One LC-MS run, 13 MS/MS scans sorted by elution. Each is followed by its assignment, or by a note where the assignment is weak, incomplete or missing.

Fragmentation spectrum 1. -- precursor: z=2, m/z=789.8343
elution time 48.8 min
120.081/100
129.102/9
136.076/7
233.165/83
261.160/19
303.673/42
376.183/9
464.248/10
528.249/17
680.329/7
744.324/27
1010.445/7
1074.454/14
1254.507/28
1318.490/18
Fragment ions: 528.249 [y_4] | 744.324 [y_6] | 1074.454 [y_9] | 1318.490 [y_11] | 261.160 [b_2] | 376.183 [b_3] | 129.102 [y_1-H2O] | 464.248 [y_4-CH4SO] | 680.329 [y_6-CH4SO] | 1010.445 [y_9-CH4SO] | 1254.507 [y_11-CH4SO] | 233.165 [a_2] | 120.081 [immonium F]
Leading candidate: FLDEDSQSESM[Oxidation]FK (prob. 90%)
Modifications: oxidation on M11; Organism: Streptococcus mutans; Residues whose order the peaks leave open: F1-L2, D5-Q7, S8-E9, S10-K13

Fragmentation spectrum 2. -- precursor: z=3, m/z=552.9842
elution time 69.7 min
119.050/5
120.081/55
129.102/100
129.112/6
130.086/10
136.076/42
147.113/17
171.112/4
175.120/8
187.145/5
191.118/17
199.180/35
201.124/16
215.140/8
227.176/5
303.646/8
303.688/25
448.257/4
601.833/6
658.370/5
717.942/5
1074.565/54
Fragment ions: 147.113 [y_1] | 448.257 [y_4] | 1074.565 [y_10] | 601.833 [y_11++] | 658.370 [y_12++] | 227.176 [b_2] | 129.102 [y_1-H2O] | 130.086 [y_1-NH3] | 199.180 [a_2]
Leading candidate: LLDIKPSSNLQGMIK (prob. 90%)
Modifications: none; Residues whose order the peaks leave open: P6-Q11, G12-I14

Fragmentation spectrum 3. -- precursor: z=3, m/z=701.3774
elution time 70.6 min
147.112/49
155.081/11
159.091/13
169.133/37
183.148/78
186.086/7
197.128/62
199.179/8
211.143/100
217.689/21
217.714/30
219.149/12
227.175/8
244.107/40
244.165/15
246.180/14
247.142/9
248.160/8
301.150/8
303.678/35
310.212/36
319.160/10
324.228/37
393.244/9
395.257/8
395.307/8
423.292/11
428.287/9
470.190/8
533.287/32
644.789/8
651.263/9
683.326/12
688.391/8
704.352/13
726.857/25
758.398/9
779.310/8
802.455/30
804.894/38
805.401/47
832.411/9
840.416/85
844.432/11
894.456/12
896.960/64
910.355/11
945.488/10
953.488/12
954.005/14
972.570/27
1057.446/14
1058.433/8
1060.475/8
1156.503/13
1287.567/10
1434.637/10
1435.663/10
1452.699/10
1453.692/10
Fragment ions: 147.112 [y_1] | 246.180 [y_2] | 393.244 [y_3] | 303.678 [y_5++] | 533.287 [y_9++] | 1452.699 [y_13] | 726.857 [y_13++] | 804.894 [y_15++] | 840.416 [y_16++] | 896.960 [y_17++] | 953.488 [y_18++] | 197.128 [b_2] | 310.212 [b_3] | 423.292 [b_4] | 1435.663 [y_13-NH3] | 169.133 [a_2] | 183.148 [internal PL-CO] | 199.179 [internal LI-CO] | 211.143 [internal PL] | 219.149 [internal FV-CO] | 227.175 [internal LI] | 247.142 [internal FV] | 301.150 [internal SVN] | 324.228 [internal PLI] | 805.401 [y_15++ 13C] | 1453.692 [y_13 13C]
Leading candidate: VPLIAGVGTNDTRDSVNFVK (prob. 99%)
Modifications: none; Organism: Streptococcus mutans; Residues whose order the peaks leave open: V1-P2, G6-V7, G8-D11, T12-S15, V16-N17

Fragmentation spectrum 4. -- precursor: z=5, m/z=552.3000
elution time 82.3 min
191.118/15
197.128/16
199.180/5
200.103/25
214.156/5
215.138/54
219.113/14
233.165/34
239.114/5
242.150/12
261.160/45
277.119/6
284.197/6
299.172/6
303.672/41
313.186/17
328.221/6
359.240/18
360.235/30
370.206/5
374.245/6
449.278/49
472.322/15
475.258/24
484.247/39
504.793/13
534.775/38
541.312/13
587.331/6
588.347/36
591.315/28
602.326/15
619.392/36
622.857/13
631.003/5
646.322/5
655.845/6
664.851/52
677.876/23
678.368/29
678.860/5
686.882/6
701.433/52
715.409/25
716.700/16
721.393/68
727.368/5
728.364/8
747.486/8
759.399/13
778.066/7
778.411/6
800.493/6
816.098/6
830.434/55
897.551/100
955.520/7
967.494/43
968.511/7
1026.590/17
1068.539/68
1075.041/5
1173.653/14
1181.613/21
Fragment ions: 359.240 [y_3] | 472.322 [y_4] | 619.392 [y_5] | 747.486 [y_6] | 374.245 [y_6++] | 541.312 [y_9++] | 716.700 [y_18+++] | 778.066 [y_20+++] | 313.186 [b_3]
Leading candidate: LAQLAIEELRHETGDNGYKFIAIR (prob. 90%)
Modifications: none; Organism: Streptococcus mutans; Residues whose order the peaks leave open: L1-Q3, A5-I6, E7-D15, N16-Y18, A22-R24
Looks chimeric with: TIIFITHDLNEALR (3+), giving 215.138 [b_2] | 328.221 [b_3] | 602.326 [y_5] | 715.409 [y_6] | 830.434 [y_7] | 967.494 [y_8] | 1068.539 [y_9]

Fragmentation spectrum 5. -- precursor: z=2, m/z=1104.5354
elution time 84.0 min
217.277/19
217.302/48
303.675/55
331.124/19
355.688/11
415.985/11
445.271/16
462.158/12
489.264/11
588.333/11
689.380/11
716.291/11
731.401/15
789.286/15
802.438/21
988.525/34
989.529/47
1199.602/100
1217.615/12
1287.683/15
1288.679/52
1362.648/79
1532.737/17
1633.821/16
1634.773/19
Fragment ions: 489.264 [y_4] | 588.333 [y_5] | 689.380 [y_6] | 1199.602 [y_10] | 1362.648 [y_11] | 1532.737 [y_13] | 1633.821 [y_14] | 716.291 [b_7-NH3] | 331.124 [internal TDN]
Leading candidate: ITDNMTGIYPSYYTVENVK (prob. 90%)
Modifications: none; Organism: Streptococcus mutans; Residues whose order the peaks leave open: I1-M5, G7-I8, P10-Y13, E16-K19

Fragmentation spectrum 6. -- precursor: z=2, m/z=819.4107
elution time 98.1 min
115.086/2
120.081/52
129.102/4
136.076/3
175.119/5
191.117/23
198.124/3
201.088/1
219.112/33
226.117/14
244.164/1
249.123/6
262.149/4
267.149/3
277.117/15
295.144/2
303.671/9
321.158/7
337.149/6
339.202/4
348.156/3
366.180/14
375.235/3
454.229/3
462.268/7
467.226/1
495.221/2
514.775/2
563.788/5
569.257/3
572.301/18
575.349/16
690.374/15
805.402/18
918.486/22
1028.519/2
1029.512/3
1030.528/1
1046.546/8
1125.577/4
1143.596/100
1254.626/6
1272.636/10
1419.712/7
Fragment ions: 175.119 [y_1] | 262.149 [y_2] | 375.235 [y_3] | 462.268 [y_4] | 575.349 [y_5] | 690.374 [y_6] | 805.402 [y_7] | 918.486 [y_8] | 1046.546 [y_9] | 1143.596 [y_10] | 572.301 [y_10++] | 1272.636 [y_11] | 1419.712 [y_12] | 219.112 [b_2] | 366.180 [b_3] | 495.221 [b_4] | 1029.512 [y_9-NH3] | 514.775 [y_9-H2O++] | 1125.577 [y_10-H2O] | 563.788 [y_10-NH3++] | 1254.626 [y_11-H2O] | 191.117 [a_2] | 467.226 [a_4] | 198.124 [internal PQ-CO] | 226.117 [internal PQ] | 249.123 [internal FE-CO] | 267.149 [internal FF-CO] | 277.117 [internal FE] | 295.144 [internal FF] | 339.202 [internal PQL] | 454.229 [internal PQLD] | 569.257 [internal PQLDD] | 120.081 [immonium F]
Leading candidate: AFFEPQLDDLSISR (prob. 99%)
Modifications: none; Organism: Streptococcus mutans; Residues whose order the peaks leave open: A1-F2

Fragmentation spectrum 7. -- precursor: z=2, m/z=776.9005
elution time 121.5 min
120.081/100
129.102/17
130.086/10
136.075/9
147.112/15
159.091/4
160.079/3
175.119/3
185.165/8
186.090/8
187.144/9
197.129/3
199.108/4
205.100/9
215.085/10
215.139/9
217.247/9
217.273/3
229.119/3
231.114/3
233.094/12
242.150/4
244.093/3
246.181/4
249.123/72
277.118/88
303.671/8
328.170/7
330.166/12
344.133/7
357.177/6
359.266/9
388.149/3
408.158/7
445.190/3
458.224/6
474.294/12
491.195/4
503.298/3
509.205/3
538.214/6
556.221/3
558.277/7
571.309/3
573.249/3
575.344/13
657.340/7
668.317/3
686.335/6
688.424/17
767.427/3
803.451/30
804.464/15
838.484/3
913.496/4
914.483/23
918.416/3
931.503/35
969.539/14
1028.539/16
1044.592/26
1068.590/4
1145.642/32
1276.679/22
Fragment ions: 147.112 [y_1] | 246.181 [y_2] | 359.266 [y_3] | 474.294 [y_4] | 575.344 [y_5] | 688.424 [y_6] | 803.451 [y_7] | 931.503 [y_8] | 1044.592 [y_9] | 1145.642 [y_10] | 1276.679 [y_11] | 277.118 [b_2] | 408.158 [b_3] | 509.205 [b_4] | 129.102 [y_1-H2O] | 130.086 [y_1-NH3] | 913.496 [y_8-H2O] | 914.483 [y_8-NH3] | 491.195 [b_4-H2O] | 249.123 [a_2] | 187.144 [internal TL-CO] | 197.129 [internal TL-H2O] | 205.100 [internal MT-CO] | 215.085 [internal MT-H2O] | 215.139 [internal TL] | 229.119 [internal DL] | 233.094 [internal MT] | 242.150 [internal LQ] | 244.093 [internal QD] | 330.166 [internal DLT] | 357.177 [internal LQD] | 445.190 [internal DLTD] | 458.224 [internal TLQD] | 120.081 [immonium F]
Leading candidate: FEMTLQDLTDLVK (prob. 99%)
Modifications: none; Organism: Streptococcus mutans; Residues whose order the peaks leave open: F1-E2

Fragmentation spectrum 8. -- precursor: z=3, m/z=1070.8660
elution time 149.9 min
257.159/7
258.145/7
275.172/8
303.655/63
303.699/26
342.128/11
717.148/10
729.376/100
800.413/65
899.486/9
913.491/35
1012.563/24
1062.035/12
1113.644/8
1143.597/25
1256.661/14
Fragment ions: 275.172 [y_2] | 729.376 [y_6] | 800.413 [y_7] | 913.491 [y_8] | 1012.563 [y_9] | 1143.597 [y_10] | 257.159 [y_2-H2O] | 258.145 [y_2-NH3] | 342.128 [internal PDE]
Leading candidate: EDGFDTYEVGEATKLADIIMVLAPDEIQK (prob. 60%)

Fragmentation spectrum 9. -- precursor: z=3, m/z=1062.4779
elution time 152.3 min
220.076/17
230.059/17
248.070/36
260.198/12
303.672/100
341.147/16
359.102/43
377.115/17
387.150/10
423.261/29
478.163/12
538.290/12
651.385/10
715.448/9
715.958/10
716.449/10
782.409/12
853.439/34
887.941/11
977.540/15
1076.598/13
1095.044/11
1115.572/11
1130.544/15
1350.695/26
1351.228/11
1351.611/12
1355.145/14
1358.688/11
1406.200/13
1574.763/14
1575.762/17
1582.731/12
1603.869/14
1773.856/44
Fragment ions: 260.198 [y_2] | 423.261 [y_3] | 538.290 [y_4] | 782.409 [y_6] | 853.439 [y_7] | 1115.572 [y_9] | 1358.688 [y_11] | 1574.763 [y_13] | 1773.856 [y_15] | 248.070 [b_2] | 377.115 [b_3] | 478.163 [b_4] | 230.059 [b_2-H2O] | 359.102 [b_3-H2O] | 220.076 [a_2] | 1575.762 [y_13 13C]
Leading candidate: C[Carbamidomethyl]SETSTNFADWIAQSEKDYVAMLDYLK (prob. 90%)
Modifications: carbamidomethylation on C1; Organism: Streptococcus mutans; Residues whose order the peaks leave open: C1-S2, S5-I12, A13-Q14, S15-E16, K17-D18, Y19-V20, M22-L23, L26-K27

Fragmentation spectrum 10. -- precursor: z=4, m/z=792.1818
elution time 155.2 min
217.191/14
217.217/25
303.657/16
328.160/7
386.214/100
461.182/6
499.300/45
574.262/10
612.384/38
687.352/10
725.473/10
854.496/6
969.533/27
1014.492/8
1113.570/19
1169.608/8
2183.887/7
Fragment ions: 386.214 [y_4] | 499.300 [y_5] | 612.384 [y_6] | 725.473 [y_7] | 854.496 [y_8] | 969.533 [y_9] | 574.262 [b_5] | 687.352 [b_6] | 1014.492 [b_9] | 1113.570 [b_10] | 328.160 [internal AQQ] | 461.182 [internal C[Carbamidomethyl]SNV]
Leading candidate: LC[Carbamidomethyl]SNVLAQQVIQTSLGGVQSIDELLLPGGR (prob. 90%)
Modifications: carbamidomethylation on C2; Organism: Streptococcus mutans; Residues whose order the peaks leave open: L1-V5, A7-Q9, I11-I21, P27-R30

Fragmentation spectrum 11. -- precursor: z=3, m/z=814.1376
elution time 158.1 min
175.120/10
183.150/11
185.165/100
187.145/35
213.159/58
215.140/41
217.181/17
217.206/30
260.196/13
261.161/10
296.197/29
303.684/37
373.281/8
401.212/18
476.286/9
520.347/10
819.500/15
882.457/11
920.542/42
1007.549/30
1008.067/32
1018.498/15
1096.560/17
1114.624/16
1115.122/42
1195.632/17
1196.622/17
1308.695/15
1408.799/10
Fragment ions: 260.196 [y_2] | 373.281 [y_3] | 187.145 [y_3++] | 520.347 [y_4] | 819.500 [y_7] | 920.542 [y_8] | 1007.549 [y_18++] | 1114.624 [y_20++] | 213.159 [b_2] | 1308.695 [b_12] | 296.197 [b_3-H2O] | 185.165 [a_2] | 215.140 [internal TI] | 1115.122 [y_20++ 13C]
Leading candidate: IVTIDAARPLEEVITDALFIIK (prob. 90%)
Modifications: none; Organism: Streptococcus mutans; Residues whose order the peaks leave open: I1-V2, T3-I4, D5-E12, V13-I14, D16-L18, I21-K22

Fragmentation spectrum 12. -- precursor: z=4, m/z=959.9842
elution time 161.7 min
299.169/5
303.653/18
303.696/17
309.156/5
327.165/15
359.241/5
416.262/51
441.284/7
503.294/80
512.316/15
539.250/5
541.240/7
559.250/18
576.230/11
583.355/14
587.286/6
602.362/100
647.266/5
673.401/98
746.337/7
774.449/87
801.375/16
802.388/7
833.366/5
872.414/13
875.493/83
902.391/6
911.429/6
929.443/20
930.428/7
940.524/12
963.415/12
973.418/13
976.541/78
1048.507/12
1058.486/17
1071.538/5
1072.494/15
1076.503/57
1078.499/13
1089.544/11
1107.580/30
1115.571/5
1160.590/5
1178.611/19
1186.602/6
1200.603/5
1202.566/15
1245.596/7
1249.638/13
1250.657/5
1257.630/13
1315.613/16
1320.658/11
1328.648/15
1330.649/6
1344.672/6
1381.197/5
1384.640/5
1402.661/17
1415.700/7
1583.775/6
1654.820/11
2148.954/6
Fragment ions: 359.241 [y_3] | 416.262 [y_4] | 503.294 [y_5] | 602.362 [y_6] | 673.401 [y_7] | 774.449 [y_8] | 875.493 [y_9] | 976.541 [y_10] | 1107.580 [y_11] | 1178.611 [y_12] | 1249.638 [y_13] | 1381.197 [y_28++] | 559.250 [b_5] | 801.375 [b_7] | 872.414 [b_8] | 929.443 [b_9] | 1076.503 [b_10] | 1315.613 [b_13] | 1402.661 [b_14] | 1202.566 [b_23++] | 1160.590 [y_12-H2O] | 541.240 [b_5-H2O] | 911.429 [b_9-H2O] | 1058.486 [b_10-H2O] | 1384.640 [b_14-H2O] | 1048.507 [a_10] | 327.165 [internal PAAS] | 441.284 [internal KQIA] | 576.230 [internal PDSFE] | 647.266 [internal PDSFEA]
Leading candidate: WGISDIEAGFPAASPDSFEAVKQIAAAMTTTAVSGLAR (prob. 98%)
Modifications: none; Organism: Streptococcus mutans; Residues whose order the peaks leave open: W1-D5, I6-E7, P11-A13, P15-Q23, I24-A25, L36-R38

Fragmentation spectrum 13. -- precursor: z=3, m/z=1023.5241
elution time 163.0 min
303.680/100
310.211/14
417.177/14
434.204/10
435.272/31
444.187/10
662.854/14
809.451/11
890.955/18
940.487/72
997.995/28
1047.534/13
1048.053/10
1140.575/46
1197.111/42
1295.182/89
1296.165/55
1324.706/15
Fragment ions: 435.272 [y_3] | 1324.706 [y_11] | 662.854 [y_11++] | 890.955 [y_15++] | 940.487 [y_16++] | 997.995 [y_17++] | 1047.534 [y_18++] | 1140.575 [y_19++] | 1197.111 [y_20++] | 1295.182 [y_22++] | 310.211 [internal PVI]
Leading candidate: AGTSYPVIWVDVPLMDISSSMIRDFIR (prob. 90%)
Modifications: none; Organism: Streptococcus mutans; Residues whose order the peaks leave open: A1-Y5, P6-V7, P13-D16, I17-D24, F25-R27

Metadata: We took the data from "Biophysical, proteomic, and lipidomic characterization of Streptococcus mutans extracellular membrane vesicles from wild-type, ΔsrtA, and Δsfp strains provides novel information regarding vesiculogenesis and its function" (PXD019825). Biological source: Streptococcus mutans serotype C. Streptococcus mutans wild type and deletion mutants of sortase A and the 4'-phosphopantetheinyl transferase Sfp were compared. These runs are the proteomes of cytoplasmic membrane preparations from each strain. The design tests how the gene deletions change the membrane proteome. Recorded for this sample: material: cytoplasmic membrane; medium: Terleckyj defined medium; genotype: wild type. The digestion used trypsin. Spectra from Q Exactive HF.